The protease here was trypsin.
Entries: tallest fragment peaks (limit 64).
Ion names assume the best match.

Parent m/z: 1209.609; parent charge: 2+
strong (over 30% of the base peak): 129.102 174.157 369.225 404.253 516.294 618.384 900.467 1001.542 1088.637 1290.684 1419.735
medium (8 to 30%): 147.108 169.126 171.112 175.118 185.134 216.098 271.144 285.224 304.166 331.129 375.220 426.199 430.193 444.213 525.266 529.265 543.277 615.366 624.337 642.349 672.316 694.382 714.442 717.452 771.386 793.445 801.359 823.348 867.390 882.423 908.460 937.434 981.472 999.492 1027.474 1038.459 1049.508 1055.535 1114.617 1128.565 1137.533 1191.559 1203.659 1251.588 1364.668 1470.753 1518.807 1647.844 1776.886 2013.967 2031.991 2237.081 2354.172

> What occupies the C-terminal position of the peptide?
It is lysine (K).

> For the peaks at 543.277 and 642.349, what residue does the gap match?
The step is 99.072; valine (V) has residue mass 99.068 and matches it.

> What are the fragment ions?
y(1)-H2O = 129.102, b(2) = 171.112, GSA internal = 216.098, y(4) = 404.253, b(5)-H2O = 426.199, b(5) = 444.213, b(6)-H2O = 525.266, b(6) = 543.277, y(6) = 618.384, b(7)-H2O = 624.337, b(7) = 642.349, y(7) = 717.452, b(8) = 771.386, b(9)-H2O = 882.423, b(10)-H2O = 981.472, b(10) = 999.492, y(11) = 1088.637, y(12) = 1203.659, y(13) = 1290.684, y(14) = 1419.735, y(15) = 1518.807, y(16) = 1647.844, y(17) = 1776.886

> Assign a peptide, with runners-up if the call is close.
LGSADVVEEVESDGSNIVTITGVK [0.90]

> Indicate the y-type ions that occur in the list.
y4, y6, y7, y11, y12, y13, y14, y15, y16 and y17.

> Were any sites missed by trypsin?
Count: 0.

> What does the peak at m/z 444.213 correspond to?
Identity of m/z 444.213: b(5) - the first 5 residues (LGSAD), charge 1+.

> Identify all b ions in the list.
b2, b5, b6, b7, b8 and b10.